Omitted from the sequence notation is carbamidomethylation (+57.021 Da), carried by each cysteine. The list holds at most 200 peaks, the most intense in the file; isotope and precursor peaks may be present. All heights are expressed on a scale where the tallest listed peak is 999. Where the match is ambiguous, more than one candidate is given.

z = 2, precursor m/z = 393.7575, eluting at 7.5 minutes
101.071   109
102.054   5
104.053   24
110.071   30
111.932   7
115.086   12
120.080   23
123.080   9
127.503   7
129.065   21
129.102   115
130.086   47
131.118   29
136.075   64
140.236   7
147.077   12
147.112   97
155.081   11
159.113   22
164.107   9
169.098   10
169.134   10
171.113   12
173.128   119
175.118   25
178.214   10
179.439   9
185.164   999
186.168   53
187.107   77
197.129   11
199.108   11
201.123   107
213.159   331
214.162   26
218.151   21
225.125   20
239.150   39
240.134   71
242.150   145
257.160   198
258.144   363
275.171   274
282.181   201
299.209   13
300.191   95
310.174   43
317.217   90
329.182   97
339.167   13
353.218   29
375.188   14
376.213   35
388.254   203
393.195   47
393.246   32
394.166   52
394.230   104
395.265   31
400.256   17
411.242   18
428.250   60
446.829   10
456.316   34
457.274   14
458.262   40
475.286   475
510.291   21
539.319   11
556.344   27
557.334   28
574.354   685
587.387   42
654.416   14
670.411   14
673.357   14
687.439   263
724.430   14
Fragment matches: 147.112 y1 +K; 275.171 y2 +Q; 388.254 y3 +L; 475.286 y4 +S; 574.354 y5 +V; 687.439 y6 +L; 213.159 b2 +VL; 129.102 y1-H2O; 130.086 y1-NH3; 257.160 y2-H2O; 258.144 y2-NH3; 457.274 y4-H2O; 458.262 y4-NH3; 556.344 y5-H2O; 670.411 y6-NH3; 185.164 a2; 159.113 int VS-CO; 169.098 int VS-H2O; 173.128 int SL-CO; 187.107 int VS; 201.123 int SL; 242.150 int LQ; 282.181 int LVS-H2O; 300.191 int LVS; 329.182 int SLQ; 428.250 int VSLQ; 101.071 immonium Q; 186.168 a2 iso1; 214.162 b2 iso1
Peptide call: VLVSLQK (confidence 99%)
Cleavages seen: 6 of 6 | Precursor neutral mass: 785.500 Da

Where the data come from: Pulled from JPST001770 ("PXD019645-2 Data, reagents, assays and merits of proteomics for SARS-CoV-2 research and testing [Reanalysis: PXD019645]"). enzyme=trypsin. Spectrometer: Orbitrap Fusion Lumos.